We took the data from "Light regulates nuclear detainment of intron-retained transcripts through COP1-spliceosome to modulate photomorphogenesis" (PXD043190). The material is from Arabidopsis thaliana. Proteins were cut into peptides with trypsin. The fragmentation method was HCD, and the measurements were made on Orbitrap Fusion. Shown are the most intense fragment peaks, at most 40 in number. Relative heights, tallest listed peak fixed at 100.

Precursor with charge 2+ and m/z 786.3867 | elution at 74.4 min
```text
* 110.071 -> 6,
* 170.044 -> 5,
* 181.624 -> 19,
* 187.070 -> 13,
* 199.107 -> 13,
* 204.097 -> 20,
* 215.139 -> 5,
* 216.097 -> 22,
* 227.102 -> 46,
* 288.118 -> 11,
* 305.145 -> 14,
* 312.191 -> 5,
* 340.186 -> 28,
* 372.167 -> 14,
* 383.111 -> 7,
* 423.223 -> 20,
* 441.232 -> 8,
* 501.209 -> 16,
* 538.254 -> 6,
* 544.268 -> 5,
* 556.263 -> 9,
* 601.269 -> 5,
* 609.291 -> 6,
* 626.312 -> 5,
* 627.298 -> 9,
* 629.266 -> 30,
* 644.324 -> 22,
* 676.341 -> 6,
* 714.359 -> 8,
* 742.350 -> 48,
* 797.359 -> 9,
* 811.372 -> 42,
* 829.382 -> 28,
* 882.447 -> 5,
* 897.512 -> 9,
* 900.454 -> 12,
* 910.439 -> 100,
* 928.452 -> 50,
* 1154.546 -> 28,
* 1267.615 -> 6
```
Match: AYHEQLSVPEITNA 99%
Elemental formula: C69H106N18O24
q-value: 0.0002
Peptide ends: one end was not made by the enzyme
Fragment annotation:
```text
* 110.071 -> 6 H immonium,
* 170.044 -> 5 ?,
* 181.624 -> 19 ?,
* 187.070 -> 13 y2-NH3,
* 199.107 -> 13 internal-PE-CO,
* 204.097 -> 20 y2,
* 215.139 -> 5 internal-IT,
* 216.097 -> 22 internal-TN,
* 227.102 -> 46 internal-PE,
* 288.118 -> 11 y3-NH3,
* 305.145 -> 14 y3,
* 312.191 -> 5 ?,
* 340.186 -> 28 internal-PEI,
* 372.167 -> 14 b3,
* 383.111 -> 7 ?,
* 423.223 -> 20 ?,
* 441.232 -> 8 internal-PEIT,
* 501.209 -> 16 b4,
* 538.254 -> 6 ?,
* 544.268 -> 5 ?,
* 556.263 -> 9 ?,
* 601.269 -> 5 a5,
* 609.291 -> 6 ?,
* 626.312 -> 5 y6-H2O,
* 627.298 -> 9 y6-NH3,
* 629.266 -> 30 b5,
* 644.324 -> 22 y6,
* 676.341 -> 6 ?,
* 714.359 -> 8 a6,
* 742.350 -> 48 b6,
* 797.359 -> 9 ?,
* 811.372 -> 42 b7-H2O,
* 829.382 -> 28 b7,
* 882.447 -> 5 ?,
* 897.512 -> 9 ?,
* 900.454 -> 12 a8,
* 910.439 -> 100 b8-H2O,
* 928.452 -> 50 b8,
* 1154.546 -> 28 b10,
* 1267.615 -> 6 ?
```